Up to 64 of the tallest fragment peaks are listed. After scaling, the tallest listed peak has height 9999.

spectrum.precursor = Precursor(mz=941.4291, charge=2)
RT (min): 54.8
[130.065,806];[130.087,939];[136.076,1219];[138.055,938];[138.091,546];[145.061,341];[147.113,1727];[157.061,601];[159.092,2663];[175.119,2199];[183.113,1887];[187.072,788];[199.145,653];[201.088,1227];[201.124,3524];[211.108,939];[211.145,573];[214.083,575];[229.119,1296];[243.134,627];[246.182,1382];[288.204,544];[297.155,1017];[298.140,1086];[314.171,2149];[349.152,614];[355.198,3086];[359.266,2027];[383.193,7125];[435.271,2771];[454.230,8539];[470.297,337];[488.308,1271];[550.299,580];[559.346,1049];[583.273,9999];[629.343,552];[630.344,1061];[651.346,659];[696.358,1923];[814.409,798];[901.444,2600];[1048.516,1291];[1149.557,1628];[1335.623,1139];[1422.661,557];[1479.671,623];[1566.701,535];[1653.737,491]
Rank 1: EVSSGSGETFSYTDFLR
Certainty: 0.99
Other possibilities: n/a
Formula: C82H120N20O31 | Error: +0.4 ppm | Share of listed intensity explained: 30% | Bonds covered: 14 of 16 | Protein's organism: Equus caballus | Stretches of unproven order: E1-V2, G7-E8
Labelled peaks:
* 136.076 = imm(Y)
* 175.119 = y1
* 201.124 = a2
* 211.108 = b2-H2O
* 229.119 = b2
* 288.204 = y2
* 298.140 = b3-H2O
* 435.271 = y3
* 550.299 = y4
* 651.346 = y5
* 814.409 = y6
* 901.444 = y7
* 1048.516 = y8
* 1149.557 = y9
* 1335.623 = y11
* 1422.661 = y12
* 1479.671 = y13
* 1566.701 = y14
* 1653.737 = y15

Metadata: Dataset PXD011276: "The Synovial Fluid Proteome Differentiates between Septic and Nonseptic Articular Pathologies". Origin (species): Equus caballus. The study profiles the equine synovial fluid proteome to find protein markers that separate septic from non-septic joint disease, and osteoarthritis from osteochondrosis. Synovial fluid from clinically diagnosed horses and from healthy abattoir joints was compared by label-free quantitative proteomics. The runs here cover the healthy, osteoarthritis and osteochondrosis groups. Synovial fluid treated with hyaluronidase, low-abundance proteins enriched with ProteoMiner beads, on-bead trypsin digestion with RapiGest; nano-LC C18 2 h gradient, Q Exactive HF positive DDA top12 HCD; Progenesis QI label-free quantification. Conditions of this sample: material: synovial fluid; health: healthy; collection: post mortem, abattoir; extract: ProteoMiner low-abundance protein enrichment, on-bead tryptic digest. Proteolysis was carried out with trypsin.